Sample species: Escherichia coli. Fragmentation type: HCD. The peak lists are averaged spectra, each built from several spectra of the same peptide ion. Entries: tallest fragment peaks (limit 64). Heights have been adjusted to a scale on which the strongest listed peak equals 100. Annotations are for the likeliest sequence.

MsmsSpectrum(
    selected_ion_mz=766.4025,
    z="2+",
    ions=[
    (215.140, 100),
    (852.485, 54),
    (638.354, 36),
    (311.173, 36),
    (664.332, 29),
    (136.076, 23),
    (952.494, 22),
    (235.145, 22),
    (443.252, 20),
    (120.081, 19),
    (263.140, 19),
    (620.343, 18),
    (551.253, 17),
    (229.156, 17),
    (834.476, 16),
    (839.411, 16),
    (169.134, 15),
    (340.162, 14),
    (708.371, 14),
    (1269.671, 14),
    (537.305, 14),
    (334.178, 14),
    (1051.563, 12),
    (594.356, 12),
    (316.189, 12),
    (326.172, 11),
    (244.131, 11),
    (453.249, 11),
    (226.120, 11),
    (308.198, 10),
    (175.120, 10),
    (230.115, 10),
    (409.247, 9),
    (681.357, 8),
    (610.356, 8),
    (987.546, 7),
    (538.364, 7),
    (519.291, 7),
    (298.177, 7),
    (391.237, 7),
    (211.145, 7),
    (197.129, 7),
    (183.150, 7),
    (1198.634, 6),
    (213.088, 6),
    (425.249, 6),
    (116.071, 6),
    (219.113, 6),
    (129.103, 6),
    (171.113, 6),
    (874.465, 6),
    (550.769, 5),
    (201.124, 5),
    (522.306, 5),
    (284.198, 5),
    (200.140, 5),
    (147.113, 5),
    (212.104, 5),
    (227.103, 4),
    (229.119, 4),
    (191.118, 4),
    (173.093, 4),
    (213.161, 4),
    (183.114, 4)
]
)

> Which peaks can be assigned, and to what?
175.120 y1 +R, 522.306 y4 +SFL, 708.371 y6 +GE, 839.411 y7 +M, 952.494 y8 +L, 1051.563 y9 +V, 1198.634 y10 +F, 1269.671 y11 +A, 263.140 b2 +YV, 334.178 b3 +A, 235.145 a2, 120.081 Imm-F, 136.076 Imm-Y

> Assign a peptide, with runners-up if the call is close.
1) YVAFVLMGESFLR	confident

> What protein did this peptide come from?
Cell division activator CedA (cedA, P0AE60), residues 43 to 55.